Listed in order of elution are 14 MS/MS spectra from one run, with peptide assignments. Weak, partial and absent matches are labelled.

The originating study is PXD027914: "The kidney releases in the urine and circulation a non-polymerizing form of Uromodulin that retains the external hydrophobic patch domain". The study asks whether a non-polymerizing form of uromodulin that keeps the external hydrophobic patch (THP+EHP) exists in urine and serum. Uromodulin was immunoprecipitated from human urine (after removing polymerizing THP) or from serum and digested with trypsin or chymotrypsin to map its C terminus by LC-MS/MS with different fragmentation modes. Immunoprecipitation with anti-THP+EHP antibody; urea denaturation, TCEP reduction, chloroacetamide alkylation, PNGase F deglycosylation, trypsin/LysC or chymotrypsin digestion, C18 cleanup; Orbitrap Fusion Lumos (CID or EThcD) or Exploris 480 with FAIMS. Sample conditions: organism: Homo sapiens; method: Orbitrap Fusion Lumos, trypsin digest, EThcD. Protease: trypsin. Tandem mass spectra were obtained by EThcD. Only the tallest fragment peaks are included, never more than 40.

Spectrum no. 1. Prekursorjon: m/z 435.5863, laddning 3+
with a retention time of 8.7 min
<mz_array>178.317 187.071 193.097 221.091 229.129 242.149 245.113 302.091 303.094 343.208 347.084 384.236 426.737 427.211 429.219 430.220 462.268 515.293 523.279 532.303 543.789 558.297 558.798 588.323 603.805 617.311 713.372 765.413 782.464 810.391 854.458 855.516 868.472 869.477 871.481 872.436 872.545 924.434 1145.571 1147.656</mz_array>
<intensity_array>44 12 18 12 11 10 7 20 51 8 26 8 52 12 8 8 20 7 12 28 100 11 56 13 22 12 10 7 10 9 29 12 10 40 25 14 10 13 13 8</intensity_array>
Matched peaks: 532.303: y9^2 | 765.413: z6 | 588.323: z10^2 | 242.149: b2 | 1147.656: c10
Possible peptides:
- LQPGKHEQVLR (40%)
Observed mass: 1303.737 Da

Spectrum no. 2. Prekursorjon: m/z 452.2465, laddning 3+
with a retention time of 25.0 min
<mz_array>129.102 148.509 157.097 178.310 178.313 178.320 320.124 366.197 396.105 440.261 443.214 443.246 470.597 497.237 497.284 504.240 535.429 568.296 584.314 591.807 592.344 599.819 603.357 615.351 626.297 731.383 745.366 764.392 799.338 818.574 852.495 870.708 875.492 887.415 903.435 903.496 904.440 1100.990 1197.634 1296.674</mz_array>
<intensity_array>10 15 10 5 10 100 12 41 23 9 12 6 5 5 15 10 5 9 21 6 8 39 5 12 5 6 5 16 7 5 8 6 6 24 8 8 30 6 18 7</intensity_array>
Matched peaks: 599.819: y10^2 | 592.344: z5 | 852.495: z7 | 591.807: z10^2 | 157.097: b2 | 504.240: c5 | 764.392: c7 | 1197.634: c11 | 129.102: a2
Possible peptides:
- GVDSQLFHPAKR (35%)
Observed mass: 1353.718 Da

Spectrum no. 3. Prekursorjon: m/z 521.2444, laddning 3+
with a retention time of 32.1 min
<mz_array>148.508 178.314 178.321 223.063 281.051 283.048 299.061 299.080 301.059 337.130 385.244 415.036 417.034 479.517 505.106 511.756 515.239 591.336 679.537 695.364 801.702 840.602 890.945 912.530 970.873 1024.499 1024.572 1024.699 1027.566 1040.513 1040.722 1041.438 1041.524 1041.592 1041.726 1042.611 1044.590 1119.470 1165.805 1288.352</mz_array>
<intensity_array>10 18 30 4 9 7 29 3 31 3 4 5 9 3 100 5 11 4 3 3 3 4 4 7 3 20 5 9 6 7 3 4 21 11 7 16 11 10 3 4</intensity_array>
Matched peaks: -
Possible peptides: no reliable match
Observed mass: 1560.711 Da

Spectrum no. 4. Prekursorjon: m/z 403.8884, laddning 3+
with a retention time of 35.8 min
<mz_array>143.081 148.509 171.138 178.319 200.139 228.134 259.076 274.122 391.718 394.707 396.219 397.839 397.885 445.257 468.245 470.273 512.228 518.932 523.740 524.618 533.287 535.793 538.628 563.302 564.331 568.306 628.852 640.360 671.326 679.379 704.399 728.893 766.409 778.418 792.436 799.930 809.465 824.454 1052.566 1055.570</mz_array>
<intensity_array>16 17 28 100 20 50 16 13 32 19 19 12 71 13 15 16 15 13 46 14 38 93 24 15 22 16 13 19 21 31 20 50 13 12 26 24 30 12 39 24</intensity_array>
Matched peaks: -
Possible peptides: unknown
Observed mass: 1208.643 Da

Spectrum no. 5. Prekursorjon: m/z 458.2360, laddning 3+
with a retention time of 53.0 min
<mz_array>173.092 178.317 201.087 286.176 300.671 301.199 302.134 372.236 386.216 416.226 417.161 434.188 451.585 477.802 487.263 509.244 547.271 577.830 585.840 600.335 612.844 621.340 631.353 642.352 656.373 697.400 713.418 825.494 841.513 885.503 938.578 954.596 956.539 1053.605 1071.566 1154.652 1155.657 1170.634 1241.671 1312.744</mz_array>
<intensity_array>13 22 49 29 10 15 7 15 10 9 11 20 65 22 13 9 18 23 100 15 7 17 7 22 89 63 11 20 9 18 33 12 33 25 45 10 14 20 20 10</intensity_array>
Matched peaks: -
Possible peptides: unassigned
Observed mass: 1371.686 Da
Several fragments fit a peptide of similar m/z: AETDLKLPADVAK [z=3] - 201.087: b2 | 302.134: b3 | 417.161: b4 | 600.335: y6 | 713.418: y7 | 841.513: y8 | 954.596: y9

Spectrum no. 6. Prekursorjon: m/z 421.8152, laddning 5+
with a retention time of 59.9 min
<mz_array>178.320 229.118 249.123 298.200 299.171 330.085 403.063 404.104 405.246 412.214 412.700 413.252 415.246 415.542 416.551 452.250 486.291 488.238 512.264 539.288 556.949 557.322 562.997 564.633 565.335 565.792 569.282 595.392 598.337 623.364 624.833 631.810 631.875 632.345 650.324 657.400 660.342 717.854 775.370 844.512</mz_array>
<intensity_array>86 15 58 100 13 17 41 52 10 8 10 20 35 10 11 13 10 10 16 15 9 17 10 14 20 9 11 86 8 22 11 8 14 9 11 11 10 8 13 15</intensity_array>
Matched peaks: -
Possible peptides: unassigned
Observed mass: 2104.040 Da

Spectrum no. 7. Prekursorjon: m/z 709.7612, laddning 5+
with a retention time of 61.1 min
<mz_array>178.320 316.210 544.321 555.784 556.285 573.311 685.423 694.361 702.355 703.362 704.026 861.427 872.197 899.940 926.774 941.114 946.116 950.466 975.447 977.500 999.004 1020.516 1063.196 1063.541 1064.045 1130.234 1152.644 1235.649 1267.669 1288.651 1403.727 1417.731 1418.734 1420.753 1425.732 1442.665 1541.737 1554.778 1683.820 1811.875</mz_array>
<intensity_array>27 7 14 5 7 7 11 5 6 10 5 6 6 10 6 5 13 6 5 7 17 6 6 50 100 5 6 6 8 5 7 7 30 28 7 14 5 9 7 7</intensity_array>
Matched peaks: -
Possible peptides: unknown
Observed mass: 3543.770 Da

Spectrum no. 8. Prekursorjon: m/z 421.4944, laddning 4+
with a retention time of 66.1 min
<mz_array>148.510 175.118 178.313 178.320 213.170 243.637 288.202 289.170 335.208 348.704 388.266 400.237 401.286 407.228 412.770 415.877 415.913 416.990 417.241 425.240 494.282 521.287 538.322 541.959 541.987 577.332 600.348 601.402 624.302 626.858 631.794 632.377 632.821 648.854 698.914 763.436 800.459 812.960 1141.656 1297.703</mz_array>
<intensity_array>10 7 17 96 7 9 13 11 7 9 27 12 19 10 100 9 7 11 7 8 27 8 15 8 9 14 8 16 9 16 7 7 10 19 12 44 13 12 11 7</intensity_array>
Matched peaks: 175.118: y1 | 494.282: y8^2 | 648.854: z11^2 | 243.637: b4^2 | 348.704: b6^2 | 388.266: c3 | 600.348: c5 | 800.459: c7 | 1141.656: c10 | 698.914: c12^2 | 763.436: c13^2 | 1297.703: z11+1 | 416.990: precursor-18^4 | 417.241: precursor-17^4
Possible peptides:
- LTRDPLSEVIRVER (98%)
Molecular formula: C72H127N23O23; Intensity explained: 31%; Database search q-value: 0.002; Observed mass: 1681.948 Da

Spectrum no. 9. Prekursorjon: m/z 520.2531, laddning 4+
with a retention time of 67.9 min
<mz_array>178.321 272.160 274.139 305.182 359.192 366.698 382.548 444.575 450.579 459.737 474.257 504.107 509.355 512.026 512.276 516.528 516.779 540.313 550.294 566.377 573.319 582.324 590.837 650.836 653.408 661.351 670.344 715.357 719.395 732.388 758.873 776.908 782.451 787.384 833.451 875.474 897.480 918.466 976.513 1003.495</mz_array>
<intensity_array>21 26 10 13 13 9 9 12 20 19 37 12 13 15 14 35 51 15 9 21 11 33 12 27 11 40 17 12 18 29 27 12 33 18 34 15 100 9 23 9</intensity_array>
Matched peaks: -
Possible peptides: unassigned
Observed mass: 2076.983 Da

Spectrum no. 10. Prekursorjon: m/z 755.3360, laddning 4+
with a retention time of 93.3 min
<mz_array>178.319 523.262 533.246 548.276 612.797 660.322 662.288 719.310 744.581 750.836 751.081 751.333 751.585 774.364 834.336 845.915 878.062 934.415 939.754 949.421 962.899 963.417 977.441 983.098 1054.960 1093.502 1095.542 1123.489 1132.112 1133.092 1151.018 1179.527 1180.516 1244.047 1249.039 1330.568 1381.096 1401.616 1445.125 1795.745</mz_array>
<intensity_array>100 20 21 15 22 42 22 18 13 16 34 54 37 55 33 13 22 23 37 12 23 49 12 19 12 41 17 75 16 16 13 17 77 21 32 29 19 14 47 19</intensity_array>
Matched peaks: -
Possible peptides: unassigned
Observed mass: 3017.315 Da

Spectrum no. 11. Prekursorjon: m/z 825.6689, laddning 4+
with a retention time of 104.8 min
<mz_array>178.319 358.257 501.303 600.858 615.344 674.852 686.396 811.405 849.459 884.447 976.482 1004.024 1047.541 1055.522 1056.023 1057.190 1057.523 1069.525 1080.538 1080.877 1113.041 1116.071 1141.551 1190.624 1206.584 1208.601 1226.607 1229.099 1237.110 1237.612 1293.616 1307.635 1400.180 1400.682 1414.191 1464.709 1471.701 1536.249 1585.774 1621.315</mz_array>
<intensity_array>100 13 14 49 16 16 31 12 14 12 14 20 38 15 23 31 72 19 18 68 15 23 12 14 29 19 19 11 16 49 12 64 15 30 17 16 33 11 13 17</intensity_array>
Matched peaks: -
Possible peptides: unidentified
Observed mass: 3298.646 Da

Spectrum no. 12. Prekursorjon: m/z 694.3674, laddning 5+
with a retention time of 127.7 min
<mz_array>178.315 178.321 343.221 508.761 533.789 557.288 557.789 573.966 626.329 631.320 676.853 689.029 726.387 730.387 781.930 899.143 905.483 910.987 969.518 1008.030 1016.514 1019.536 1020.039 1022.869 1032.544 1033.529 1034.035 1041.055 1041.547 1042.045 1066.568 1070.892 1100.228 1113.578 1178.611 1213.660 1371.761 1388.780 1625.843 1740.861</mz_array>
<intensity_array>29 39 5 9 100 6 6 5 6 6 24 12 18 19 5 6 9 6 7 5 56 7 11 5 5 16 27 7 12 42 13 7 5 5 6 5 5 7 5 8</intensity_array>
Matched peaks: -
Possible peptides: no confident match
Observed mass: 3466.801 Da
Several fragments fit a peptide of similar m/z: NFGQALVTGQPPGPMLDLAR [z=3] - 631.320: b6 | 730.387: b7 | 969.518: y9 | 1016.514: b10 | 1066.568: y10

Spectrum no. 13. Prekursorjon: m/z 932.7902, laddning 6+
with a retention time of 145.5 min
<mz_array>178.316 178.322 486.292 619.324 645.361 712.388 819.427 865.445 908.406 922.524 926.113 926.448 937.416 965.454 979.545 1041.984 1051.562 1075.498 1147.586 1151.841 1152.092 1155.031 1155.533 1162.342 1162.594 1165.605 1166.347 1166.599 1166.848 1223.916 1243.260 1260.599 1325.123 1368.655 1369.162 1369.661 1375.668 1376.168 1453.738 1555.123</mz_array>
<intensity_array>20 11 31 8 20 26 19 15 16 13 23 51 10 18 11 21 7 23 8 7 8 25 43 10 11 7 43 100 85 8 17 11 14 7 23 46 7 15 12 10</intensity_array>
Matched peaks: -
Possible peptides: no reliable match
Observed mass: 5590.698 Da
Several fragments fit a peptide of similar m/z: LGFDLVGYGC(cam)TTC(cam)IGNSGPLPEPIEK [z=3] - 486.292: y4 | 645.361: b6 | 712.388: y6 | 865.445: b8 | 922.524: y8 | 979.545: y9

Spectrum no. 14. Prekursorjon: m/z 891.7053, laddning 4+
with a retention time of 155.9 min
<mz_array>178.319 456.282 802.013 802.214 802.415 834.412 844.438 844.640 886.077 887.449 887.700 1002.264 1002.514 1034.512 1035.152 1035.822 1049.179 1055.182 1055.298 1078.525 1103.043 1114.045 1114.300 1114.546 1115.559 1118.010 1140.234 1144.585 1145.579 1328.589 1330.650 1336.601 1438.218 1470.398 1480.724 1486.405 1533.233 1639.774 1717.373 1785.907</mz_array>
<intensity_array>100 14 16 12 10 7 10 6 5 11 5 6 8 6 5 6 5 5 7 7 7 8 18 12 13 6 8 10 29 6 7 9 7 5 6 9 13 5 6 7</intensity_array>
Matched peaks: -
Possible peptides: none found
Observed mass: 3562.792 Da